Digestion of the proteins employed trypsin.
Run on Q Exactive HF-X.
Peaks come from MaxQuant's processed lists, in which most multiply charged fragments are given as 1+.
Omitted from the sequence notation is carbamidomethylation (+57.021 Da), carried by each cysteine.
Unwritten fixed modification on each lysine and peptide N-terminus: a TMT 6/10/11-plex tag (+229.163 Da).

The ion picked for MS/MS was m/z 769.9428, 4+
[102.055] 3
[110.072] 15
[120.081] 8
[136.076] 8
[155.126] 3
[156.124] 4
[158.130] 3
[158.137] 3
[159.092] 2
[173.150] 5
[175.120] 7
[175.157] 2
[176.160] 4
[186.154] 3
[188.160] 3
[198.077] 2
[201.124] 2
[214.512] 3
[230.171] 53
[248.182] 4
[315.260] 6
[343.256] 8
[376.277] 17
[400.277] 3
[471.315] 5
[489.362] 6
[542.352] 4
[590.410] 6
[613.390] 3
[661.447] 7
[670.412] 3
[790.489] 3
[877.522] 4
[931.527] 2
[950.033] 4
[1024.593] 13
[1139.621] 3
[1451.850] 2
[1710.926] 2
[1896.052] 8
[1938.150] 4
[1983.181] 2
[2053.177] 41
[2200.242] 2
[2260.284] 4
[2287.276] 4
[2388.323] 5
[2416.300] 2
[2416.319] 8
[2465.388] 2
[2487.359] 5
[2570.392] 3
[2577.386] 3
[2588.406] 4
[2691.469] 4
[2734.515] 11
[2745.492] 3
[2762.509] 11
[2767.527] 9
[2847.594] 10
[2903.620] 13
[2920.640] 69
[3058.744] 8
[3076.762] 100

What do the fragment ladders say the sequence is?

Precursor m/z 769.9428, charge 4+, neutral mass 3075.742 Da.

Here is the y series, read from the C-terminus and starting from water plus a proton (19.018):
y1 376.277: +357.259 = K(+229.16)
y2 489.362: +113.085 = L/I
y3 590.410: +101.048 = T
y4 661.447: +71.037 = A
y5 790.489: +129.042 = E
y6 877.522: +87.033 = S
y7 1024.593: +147.071 = F
y8 1139.621: +115.028 = D
y 1983.181: +843.560 = a stretch that the mass alone does not identify
y 2260.284: +277.103 = maybe N + Y; order not shown
y 2734.515: +474.231 = a stretch that the mass alone does not identify
Intact peptide (MH+) less the final y ion: 342.23 = L/I with the terminal +229.16

b series, N-terminal residue first, counted from a proton (1.007):
b1 343.256: +342.249 = L/I with the terminal +229.16
b2 400.277: +57.021 = G
b3 471.315: +71.038 = A
b4 542.352: +71.037 = A
b5 613.390: +71.038 = A
b6 670.412: +57.022 = G
b8 931.527: +261.115 = maybe F + N; order not shown
b10 1451.850: +520.323 = maybe K(+229.16) + Y; order not shown
b12 1938.150: +486.300 = maybe E + K(+229.16); order not shown
b13 2053.177: +115.027 = D
b14 2200.242: +147.065 = F
b15 2287.276: +87.034 = S
b16 2416.319: +129.043 = E
b17 2487.359: +71.040 = A
b18 2588.406: +101.047 = T
MH+ minus water minus the last b ion: 470.33 = maybe K(+229.16) + L/I; order not shown

b 670.412 plus y 2260.284 differs from the neutral mass plus two protons by 147.06 = F
b 931.527 plus y 2260.284 differs from the neutral mass plus two protons by 114.05 = N
b 931.527 plus y 1983.181 differs from the neutral mass plus two protons by 163.05 = Y
b 1451.850 plus y 1983.181 differs from the neutral mass plus two protons by 357.27 = K(+229.16)

That gives LGAAAGFNYK[486.300 Da]DFSEATLK; these steps do not settle the rest. Any L could be I.

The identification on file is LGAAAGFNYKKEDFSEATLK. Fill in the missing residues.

- K(+229.16)E: calculated 486.300, observed 486.300
Calculated mass 3075.742 Da; observed 3075.742 Da.

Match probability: 0.99
Peak labels: 3076.762 parent+, 230.171 cleaved tag, 2053.177 b13+, 376.277 y1+, 1024.593 y7+, 2734.515 y19+, 343.256 b1+, 120.081 Imm-F, 136.076 Imm-Y, 2416.319 b16+, 661.447 y4+, 489.362 y2+, 315.260 a1+, 590.410 y3+, 2487.359 b17+, 471.315 b3+, 2388.323 a16+, 542.352 b4+, 877.522 y6+, 2588.406 b18+, 1938.150 b12+, 2260.284 y13+, 2287.276 b15+, 102.055 Imm-E, 670.412 b6+, 400.277 b2+, 613.390 b5+, 1139.621 y8+, 790.489 y5+, 2570.392 b18-H2O+, 2200.242 b14+, 931.527 b8+, 1451.850 b10+, 1983.181 y11+